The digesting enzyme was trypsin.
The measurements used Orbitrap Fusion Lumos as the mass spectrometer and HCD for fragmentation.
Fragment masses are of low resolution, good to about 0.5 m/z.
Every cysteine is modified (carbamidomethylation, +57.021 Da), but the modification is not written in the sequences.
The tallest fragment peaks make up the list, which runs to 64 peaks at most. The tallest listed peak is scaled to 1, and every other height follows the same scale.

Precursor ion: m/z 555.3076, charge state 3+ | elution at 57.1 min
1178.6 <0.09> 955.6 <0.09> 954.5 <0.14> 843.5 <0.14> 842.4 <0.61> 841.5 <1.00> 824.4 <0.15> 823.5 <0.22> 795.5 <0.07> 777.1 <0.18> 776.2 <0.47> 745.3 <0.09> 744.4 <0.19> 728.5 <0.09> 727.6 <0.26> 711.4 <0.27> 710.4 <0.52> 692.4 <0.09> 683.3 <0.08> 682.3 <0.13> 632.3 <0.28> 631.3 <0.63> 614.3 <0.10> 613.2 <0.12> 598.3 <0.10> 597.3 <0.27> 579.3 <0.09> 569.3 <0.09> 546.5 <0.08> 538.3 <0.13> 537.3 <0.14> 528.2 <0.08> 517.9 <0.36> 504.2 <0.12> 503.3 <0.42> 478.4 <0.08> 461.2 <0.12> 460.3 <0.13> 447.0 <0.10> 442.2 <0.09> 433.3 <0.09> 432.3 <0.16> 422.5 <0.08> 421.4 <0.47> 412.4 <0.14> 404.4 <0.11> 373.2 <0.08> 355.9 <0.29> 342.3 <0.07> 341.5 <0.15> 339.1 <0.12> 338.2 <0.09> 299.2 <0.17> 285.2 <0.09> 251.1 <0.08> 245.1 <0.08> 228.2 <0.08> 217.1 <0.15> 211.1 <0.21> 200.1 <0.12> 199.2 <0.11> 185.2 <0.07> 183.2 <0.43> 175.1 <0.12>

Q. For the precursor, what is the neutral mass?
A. 1662.901 Da. Working: subtract the proton mass 1.00728 from the m/z, then multiply by 3.

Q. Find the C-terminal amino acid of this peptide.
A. R, that is, arginine.

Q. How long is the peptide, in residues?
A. Peptide length = 14 residues.

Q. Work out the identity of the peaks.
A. 175.1 -> y1 | 432.3 -> y3 | 503.3 -> y4 | 631.3 -> y5 | 744.4 -> y6 | 841.5 -> y7 | 421.4 -> y7(2+) | 954.5 -> y8 | 546.5 -> y9(2+) | 1178.6 -> y10 | 727.6 -> y12(2+) | 776.2 -> y13(2+) | 211.1 -> b2 | 710.4 -> b6 | 355.9 -> b6(2+) | 823.5 -> b7 | 412.4 -> b7(2+) | 692.4 -> b6-18 | 183.2 -> a2 | 682.3 -> a6 | 795.5 -> a7 | 504.2 -> y4 M+1 | 632.3 -> y5 M+1 | 711.4 -> b6 M+1 | 842.4 -> y7 M+1 | 955.6 -> y8 M+1

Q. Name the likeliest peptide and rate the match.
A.
  IPFQSHLPIQAAWR	almost certain

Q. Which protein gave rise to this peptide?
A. Immunoglobulin-like and fibronectin type III domain-containing protein 1 (IGFN1, Q86VF2), residues 570 to 583.

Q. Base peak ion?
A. Peak m/z 841.5 -> y7: the last 7 residues (PIQAAWR), charge 1+.